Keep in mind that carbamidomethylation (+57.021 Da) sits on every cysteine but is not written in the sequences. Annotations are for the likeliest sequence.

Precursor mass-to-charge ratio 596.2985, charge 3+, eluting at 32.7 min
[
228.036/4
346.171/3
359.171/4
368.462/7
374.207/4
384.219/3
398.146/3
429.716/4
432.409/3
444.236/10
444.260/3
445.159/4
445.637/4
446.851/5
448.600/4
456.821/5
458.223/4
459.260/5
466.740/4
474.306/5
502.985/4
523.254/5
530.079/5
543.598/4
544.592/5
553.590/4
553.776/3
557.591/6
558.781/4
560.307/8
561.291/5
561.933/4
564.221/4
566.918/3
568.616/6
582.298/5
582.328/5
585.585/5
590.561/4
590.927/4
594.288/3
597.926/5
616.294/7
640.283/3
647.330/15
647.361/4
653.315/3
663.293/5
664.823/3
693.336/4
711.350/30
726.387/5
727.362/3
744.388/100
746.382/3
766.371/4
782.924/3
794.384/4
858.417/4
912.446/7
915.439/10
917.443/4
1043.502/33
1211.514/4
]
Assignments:
| m/z | ion |
|---|---|
| 384.219 | y4-H2O |
| 398.146 | internal HME |
| 429.716 | b7²⁺ |
| 458.223 | b8²⁺ |
| 459.260 | y5 |
| 560.307 | y6 |
| 582.298 | b5 |
| 594.288 | y12-H2O²⁺ |
| 647.330 | y7 |
| 664.823 | b12²⁺ |
| 693.336 | b13²⁺ |
| 711.350 | b6 |
| 726.387 | y8-H2O |
| 727.362 | y8-NH3 |
| 744.388 | y8 |
| 858.417 | b7 |
| 912.446 | y10-NH3 |
| 915.439 | b8 |
| 1043.502 | b9 |
Candidate: SIIHMEFGQPSTGAPSK (confident, 99%)
Molecular formula: C78H123N21O25S
Calculated monoisotopic mass: 1785.8720 Da
Precursor error: +1.0 ppm
Explained intensity: 56%
Bond coverage: 9 of 16
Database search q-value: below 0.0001
From protein: Aminotransferase (CCNA_02539, A0A0H3CCD5)
Species: Caulobacter vibrioides
Measured neutral mass: 1785.874 Da

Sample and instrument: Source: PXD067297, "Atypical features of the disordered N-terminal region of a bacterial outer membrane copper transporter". The origin of the sample is Caulobacter vibrioides NA1000. Recorded for this sample: strain: NA1000; medium: PYE. The digestion used trypsin. The measurements were made on timsTOF Pro.